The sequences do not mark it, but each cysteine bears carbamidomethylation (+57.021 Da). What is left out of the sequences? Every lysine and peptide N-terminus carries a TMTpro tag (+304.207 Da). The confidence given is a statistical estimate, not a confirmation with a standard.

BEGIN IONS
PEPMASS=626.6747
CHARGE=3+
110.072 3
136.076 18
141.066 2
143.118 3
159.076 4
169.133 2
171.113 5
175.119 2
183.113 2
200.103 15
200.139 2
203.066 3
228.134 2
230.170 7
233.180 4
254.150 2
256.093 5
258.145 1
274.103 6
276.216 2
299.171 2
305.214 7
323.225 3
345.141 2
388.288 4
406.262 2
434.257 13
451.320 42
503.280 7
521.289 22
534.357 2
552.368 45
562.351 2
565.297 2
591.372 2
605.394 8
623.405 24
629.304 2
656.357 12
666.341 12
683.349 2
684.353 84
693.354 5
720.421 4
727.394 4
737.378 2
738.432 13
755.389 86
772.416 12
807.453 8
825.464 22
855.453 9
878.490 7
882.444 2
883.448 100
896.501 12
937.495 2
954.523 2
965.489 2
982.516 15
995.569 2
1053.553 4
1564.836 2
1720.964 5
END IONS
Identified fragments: 883.448 is b5, 755.389 is b4, 684.353 is b3, 552.368 is y2, 451.320 is y1, 623.405 is y3, 521.289 is b2, 825.464 is y5, 136.076 is imm(Y), 982.516 is b6, 200.103 is int. AQ, 738.432 is y4, 434.257 is b1, 896.501 is y6, 666.341 is b3-H2O, 656.357 is a3, 855.453 is a5, 605.394 is y3-H2O, 807.453 is y5-H2O, 878.490 is y6-H2O, 503.280 is b2-H2O, 305.214 is tag ion, 274.103 is int. ASD, 171.113 is int. VA, 256.093 is int. ASD-H2O, 720.421 is y4-H2O, 727.394 is a4, 159.076 is int. AS, 1053.553 is b7, 203.066 is int. SD, 143.118 is int. VA-CO, 200.139 is int. QV-CO, 954.523 is a6, 965.489 is b6-NH3, 534.357 is y2-H2O, 299.171 is int. AQV, 228.134 is int. QV, 345.141 is int. ASDA, 737.378 is b4-H2O, 995.569 is y7, 141.066 is int. AS-H2O, 406.262 is a1, 258.145 is int. VAS
Best candidate: ESYAQVASDATK
Estimated confidence: 99%
Theoretical neutral mass: 1877.0028 Da
Matched intensity: 91%
Backbone bonds with an ion: 11 of 11
Protein's organism: Python bivittatus
Measured neutral mass: 1877.002 Da
Residues whose order the peaks leave open: none

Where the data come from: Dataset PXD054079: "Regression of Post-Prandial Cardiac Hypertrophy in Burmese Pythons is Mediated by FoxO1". The sample material stems from Python bivittatus. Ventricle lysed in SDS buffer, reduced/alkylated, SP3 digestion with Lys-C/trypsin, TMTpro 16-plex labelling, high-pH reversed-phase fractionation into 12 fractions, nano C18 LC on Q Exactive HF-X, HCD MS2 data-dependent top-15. Experimental condition: material: heart ventricle tissue; mixed: pooled feeding timepoints (TMT multiplex). The protease here was trypsin. Acquisition was done on Q Exactive HF-X. Fragments with a clear isotope pattern were recalculated as singly charged ions.